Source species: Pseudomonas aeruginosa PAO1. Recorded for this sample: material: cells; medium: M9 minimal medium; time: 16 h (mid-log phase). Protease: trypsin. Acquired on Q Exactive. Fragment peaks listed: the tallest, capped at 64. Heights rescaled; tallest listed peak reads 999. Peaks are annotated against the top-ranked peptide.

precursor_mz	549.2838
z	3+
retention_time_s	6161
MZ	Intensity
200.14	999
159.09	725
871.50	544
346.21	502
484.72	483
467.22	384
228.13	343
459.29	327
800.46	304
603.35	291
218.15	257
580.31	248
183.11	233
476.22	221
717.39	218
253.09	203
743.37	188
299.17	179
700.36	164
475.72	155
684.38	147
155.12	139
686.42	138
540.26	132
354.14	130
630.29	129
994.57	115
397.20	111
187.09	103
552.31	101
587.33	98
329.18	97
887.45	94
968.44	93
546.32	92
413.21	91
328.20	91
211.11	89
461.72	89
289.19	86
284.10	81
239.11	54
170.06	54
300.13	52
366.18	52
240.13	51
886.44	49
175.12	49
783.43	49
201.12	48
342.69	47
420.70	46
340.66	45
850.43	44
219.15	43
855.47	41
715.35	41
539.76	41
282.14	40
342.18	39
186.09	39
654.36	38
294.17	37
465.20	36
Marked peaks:
- 218.15: y2
- 289.19: y3
- 346.21: y4
- 459.29: y5
- 546.32: y6
- 603.35: y7
- 717.39: y8
- 467.22: b4
- 580.31: b5
- 743.37: b6
- 200.14: y2-H2O
- 201.12: y2-NH3
- 328.20: y4-H2O
- 329.18: y4-NH3
- 700.36: y8-NH3
- 886.44: y9-NH3
- 552.31: a5
- 354.14: int THD
- 366.18: int HDI
- 159.09: W immonium
Shortlist:
#1 ITHDIYWNGSIGAAK - 99%
Formula: C75H112N20O22 | Error: +2.2 ppm | Backbone bonds with an ion: 10 of 14 | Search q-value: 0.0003 | Protein match: Enoyl-[acyl-carrier-protein] reductase [NADH] (fabV, Q9HZP8) | Protein positions: 230-244 | Order not shown by the fragments: I1-D4, A14-K15
Likely co-fragmented peptide: NLANNLLQAK, charge 2, m/z 549.82; its peaks: b2 228.13, b3 299.17, b4 413.21, y6 686.42, y7 800.46, y8 871.50